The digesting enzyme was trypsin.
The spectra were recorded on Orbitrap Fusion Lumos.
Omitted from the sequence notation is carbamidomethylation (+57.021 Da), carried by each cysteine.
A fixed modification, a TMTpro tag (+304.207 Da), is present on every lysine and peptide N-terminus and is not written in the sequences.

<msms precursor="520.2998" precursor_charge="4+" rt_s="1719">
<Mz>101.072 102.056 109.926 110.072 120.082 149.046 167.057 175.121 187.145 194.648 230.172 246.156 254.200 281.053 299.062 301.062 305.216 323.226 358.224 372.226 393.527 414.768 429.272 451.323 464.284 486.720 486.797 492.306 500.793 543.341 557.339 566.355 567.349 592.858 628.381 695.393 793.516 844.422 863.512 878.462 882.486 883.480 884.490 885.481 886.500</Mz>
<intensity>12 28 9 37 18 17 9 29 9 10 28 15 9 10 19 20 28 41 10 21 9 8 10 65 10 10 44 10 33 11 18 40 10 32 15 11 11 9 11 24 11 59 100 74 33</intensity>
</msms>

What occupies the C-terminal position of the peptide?
K, lysine.

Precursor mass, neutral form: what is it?
The calculation (m/z − 1.00728) × 4 returns 2077.170 Da.

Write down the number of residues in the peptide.
Residues: 14.

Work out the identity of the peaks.
451.323 = y1+ +K | 566.355 = y2+ +D | 695.393 = y3+ +E | 863.512 = b6+ | 500.793 = b7++ +H | 557.339 = b8++ +L | 592.858 = b9++ +A | 628.381 = b10++ +A | 101.072 = immonium Q | 102.056 = immonium E | 110.072 = immonium H | 305.216 = whole tag

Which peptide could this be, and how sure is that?
SGLTSLHLAAQEDK
Confidence: 0.99

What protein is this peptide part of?
Ankyrin-2 (Ank2, Q8C8R3), residues 694 to 707.

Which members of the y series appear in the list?
y1, y2 and y3.

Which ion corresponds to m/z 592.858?
The ion b9++ gives the peak at m/z 592.858; it corresponds to the first 9 residues (SGLTSLHLA), charge 2+.

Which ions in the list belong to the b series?
b6, b7, b8, b9 and b10.